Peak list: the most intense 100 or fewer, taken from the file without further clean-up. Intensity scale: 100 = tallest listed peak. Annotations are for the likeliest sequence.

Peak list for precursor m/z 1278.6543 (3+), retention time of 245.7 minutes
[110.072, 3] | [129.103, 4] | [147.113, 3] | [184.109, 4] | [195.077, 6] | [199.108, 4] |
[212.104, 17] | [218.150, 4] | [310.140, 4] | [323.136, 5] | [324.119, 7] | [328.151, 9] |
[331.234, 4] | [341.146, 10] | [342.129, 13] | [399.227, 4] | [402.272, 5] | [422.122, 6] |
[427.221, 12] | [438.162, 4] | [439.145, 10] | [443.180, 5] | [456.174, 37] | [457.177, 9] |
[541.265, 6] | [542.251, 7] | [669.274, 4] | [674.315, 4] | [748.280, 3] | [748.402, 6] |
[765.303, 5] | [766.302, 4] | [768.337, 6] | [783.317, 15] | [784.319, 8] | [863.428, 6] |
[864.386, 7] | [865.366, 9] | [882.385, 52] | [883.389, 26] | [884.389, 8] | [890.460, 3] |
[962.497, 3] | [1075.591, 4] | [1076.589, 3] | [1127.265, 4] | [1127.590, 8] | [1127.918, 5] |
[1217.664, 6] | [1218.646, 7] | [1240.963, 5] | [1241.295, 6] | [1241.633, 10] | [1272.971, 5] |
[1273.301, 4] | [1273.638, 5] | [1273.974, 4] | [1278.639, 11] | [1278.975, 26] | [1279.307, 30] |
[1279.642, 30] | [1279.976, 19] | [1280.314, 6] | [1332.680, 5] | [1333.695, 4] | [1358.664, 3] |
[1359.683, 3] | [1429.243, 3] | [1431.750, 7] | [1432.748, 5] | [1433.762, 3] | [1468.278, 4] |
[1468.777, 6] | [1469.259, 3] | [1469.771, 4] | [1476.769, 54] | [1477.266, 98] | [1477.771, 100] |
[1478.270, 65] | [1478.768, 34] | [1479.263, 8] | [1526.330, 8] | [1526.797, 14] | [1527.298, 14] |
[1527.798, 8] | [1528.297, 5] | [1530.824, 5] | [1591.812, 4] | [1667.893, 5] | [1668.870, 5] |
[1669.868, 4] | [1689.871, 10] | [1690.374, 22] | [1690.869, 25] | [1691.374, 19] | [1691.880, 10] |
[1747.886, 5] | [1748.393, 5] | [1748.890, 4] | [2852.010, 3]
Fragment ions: 110.07 imm H, 129.10 y1-H2O, 147.11 y1, 184.11 a2, 195.08 b2-NH3, 199.11 internal PT, 212.10 b2, 218.15 y2, 310.14 internal PTE-H2O, 323.14 b3-H2O, 324.12 b3-NH3, 328.15 internal PTE, 331.23 y3, 341.15 b3, 342.13 internal PED, 399.23 internal ALVD, 402.27 y4, 427.22 internal PTEV, 438.16 b4-H2O, 439.15 b4-NH3, 443.18 internal EDPT, 456.17 b4, 457.18 b4 M+1, 669.27 internal PEDPTE, 748.40 y7, 765.30 b7-H2O, 766.30 b7-H2O M+1, 783.32 b7, 784.32 b7 M+1, 863.43 y8, 864.39 b8-H2O, 865.37 b8-NH3, 882.39 b8, 883.39 b8 M+1, 884.39 b8 M+2, 962.50 y9, 1075.59 y10, 1076.59 y10 M+1, 1217.66 y12, 1272.97 prec-NH3³⁺, 1273.30 prec-NH3³⁺ M+1, 1273.64 prec-NH3³⁺ M+2, 1273.97 prec-NH3³⁺ M+3, 1332.68 y13, 1431.75 y14, 1432.75 y14 M+1, 1433.76 y14 M+2, 1468.28 y29-NH3²⁺, 1468.78 y29-NH3²⁺ M+1, 1476.77 y29²⁺, 1477.27 y29²⁺ M+1, 1477.77 y29²⁺ M+2, 1478.27 y29²⁺ M+3, 1526.33 y30²⁺, 1530.82 y15, 1667.89 y16, 1689.87 y33²⁺, 1690.37 y33²⁺ M+1, 1690.87 y33²⁺ M+2, 1691.37 y33²⁺ M+3
Candidates: {"NPEDPTEVPGGFLSDLNLASLHVVDAALVDC(+57.02)SVALAK": "99%"}
PTMs: carbamidomethylation on C31
Chemical formula: C168H269N43O57S
Monoisotopic mass: 3832.9193 Da
From protein: Glutamine--tRNA ligase (QARS1, P47897)
Residues: 700-736
Neutral mass: 3832.941 Da

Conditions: The sample under study is from Homo sapiens. The sample: material: cell line; strain: TOV112D. Protease used: trypsin. MS2 fragmentation method: HCD.